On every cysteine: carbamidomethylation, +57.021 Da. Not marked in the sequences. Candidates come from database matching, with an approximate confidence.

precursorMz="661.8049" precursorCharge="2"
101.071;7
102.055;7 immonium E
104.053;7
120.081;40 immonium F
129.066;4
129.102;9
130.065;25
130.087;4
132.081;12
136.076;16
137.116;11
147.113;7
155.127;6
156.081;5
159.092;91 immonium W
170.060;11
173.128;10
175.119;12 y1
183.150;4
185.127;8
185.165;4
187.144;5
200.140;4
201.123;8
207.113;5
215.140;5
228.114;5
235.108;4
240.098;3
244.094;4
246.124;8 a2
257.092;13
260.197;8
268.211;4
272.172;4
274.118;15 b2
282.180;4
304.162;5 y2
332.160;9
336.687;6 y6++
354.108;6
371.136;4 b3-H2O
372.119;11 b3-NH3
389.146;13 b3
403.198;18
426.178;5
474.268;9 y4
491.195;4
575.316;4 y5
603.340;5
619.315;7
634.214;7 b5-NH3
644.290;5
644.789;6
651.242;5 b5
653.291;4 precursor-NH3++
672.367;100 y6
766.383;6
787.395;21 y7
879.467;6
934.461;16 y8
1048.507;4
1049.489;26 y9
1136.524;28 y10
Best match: WSN(deam)FDPTGLER
Confidence: confident
Chemical formula: C59H83N15O20
Intensity explained: 59%
Backbone bonds with an ion: 9 of 10
Precursor neutral mass: 1321.595 Da

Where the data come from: Sample from Homo sapiens. The sample: material: cells; strain: 143B.TK- and its rho0 derivative (mixed); method: SILAC labelling, Q Exactive; silac mix: rho0 cells versus parental 143B.TK- cells. Digestion protease: trypsin. The experiment used HCD for fragmentation.